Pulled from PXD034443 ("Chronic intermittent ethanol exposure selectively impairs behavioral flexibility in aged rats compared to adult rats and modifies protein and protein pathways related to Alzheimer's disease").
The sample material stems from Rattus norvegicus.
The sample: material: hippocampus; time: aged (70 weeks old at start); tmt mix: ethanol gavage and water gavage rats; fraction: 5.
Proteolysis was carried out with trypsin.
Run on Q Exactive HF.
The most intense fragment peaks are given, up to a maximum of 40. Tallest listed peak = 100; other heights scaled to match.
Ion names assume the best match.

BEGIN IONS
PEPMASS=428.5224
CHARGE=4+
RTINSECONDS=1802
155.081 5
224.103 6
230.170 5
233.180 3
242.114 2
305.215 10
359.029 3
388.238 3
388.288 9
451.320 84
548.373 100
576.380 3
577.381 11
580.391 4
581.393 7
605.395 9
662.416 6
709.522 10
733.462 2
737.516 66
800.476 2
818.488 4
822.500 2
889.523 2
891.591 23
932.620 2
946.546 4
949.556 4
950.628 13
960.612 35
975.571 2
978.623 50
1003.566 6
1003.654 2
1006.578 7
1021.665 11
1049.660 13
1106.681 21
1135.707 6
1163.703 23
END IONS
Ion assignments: {"451.320": "y1+", "548.373": "y2+", "605.395": "y3+", "662.416": "y4+", "737.516": "b1+", "891.591": "b3+", "978.623": "b4+", "1049.660": "b5+", "1106.681": "b6+", "1163.703": "b7+", "960.612": "b4-H2O+", "709.522": "a1+", "950.628": "a4+", "1021.665": "a5+", "1135.707": "a7+", "155.081": "internal-PG", "224.103": "internal-PGS-H2O", "242.114": "internal-PGS", "305.215": "whole tag"}
Peptide candidates: {"(tmtpro)-K(tmtpro)PGSAGGPK(tmtpro)": "99%"}
Chemical formula: C58[13C]21H134N14[15N]6O20; Error: -0.3 ppm; Matched intensity: 85%; Bonds covered: 7 of 8; Precursor neutral mass: 1710.060 Da